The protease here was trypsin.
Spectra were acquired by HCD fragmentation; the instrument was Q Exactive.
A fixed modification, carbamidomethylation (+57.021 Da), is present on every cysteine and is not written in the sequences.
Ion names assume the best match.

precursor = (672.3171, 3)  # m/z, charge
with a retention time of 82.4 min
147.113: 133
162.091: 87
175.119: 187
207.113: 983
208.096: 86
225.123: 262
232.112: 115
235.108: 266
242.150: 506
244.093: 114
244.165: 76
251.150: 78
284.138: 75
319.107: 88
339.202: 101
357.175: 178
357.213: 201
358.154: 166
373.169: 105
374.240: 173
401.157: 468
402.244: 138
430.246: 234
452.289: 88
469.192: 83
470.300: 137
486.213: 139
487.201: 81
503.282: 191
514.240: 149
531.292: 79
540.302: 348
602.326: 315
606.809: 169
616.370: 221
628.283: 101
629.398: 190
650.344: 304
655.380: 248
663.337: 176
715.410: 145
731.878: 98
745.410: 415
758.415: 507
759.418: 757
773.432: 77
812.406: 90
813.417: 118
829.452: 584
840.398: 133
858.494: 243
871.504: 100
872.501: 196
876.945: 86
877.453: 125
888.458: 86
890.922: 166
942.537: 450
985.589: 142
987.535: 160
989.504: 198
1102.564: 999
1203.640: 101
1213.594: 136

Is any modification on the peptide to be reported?
Nope.

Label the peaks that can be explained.
mz,ion
147.113,y1 +K
430.246,y3 +PW
773.432,y6 +SQK
888.458,y7 +D
989.504,y8 +T
1203.640,y10 +TL
602.326,y10++
731.878,y12++ +MQ
840.398,y14++ +GC
890.922,y15++ +T
235.108,b2 +SF
207.113,a2
319.107,int TGC

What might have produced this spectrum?
SFTGCMQTLTDSQKPWK [0.99]
Probable second peptide in the scan: IGSVIIPGSTQLR, 2+, precursor 670.90. Ions: y1 175.119, b4 357.213, b5 470.300, y7 758.415, y8 871.504